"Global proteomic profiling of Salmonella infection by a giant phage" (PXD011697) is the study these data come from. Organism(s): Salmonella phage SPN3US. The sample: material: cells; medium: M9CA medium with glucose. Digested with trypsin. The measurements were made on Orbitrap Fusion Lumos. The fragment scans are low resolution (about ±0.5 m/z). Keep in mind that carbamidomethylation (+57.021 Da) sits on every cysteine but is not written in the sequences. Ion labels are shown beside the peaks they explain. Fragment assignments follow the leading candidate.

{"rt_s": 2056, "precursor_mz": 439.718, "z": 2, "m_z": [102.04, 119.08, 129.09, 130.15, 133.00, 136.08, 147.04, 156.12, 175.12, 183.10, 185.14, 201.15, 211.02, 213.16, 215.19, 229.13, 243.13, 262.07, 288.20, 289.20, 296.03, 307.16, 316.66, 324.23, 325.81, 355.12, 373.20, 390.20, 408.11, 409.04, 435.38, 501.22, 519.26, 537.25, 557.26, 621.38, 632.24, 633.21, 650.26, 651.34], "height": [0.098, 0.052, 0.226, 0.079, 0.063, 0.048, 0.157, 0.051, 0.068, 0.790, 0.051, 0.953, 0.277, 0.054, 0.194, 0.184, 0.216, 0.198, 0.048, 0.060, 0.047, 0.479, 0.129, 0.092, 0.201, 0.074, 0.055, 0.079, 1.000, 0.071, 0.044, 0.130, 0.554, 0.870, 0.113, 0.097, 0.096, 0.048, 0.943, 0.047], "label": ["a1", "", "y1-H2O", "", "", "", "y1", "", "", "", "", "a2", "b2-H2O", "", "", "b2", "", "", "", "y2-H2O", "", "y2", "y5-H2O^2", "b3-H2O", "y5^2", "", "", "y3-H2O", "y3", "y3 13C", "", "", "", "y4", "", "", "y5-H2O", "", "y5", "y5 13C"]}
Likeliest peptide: EVLETCK
Estimated probability: 0.99
Other candidates: none found
Modifications: only the fixed ones
Elemental formula: C36H63N9O14S
Share of listed intensity explained: 66%
Bonds covered: 5 of 6
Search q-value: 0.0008
Measured neutral mass: 877.421 Da
Order not fixed by the main ion series: E1-V2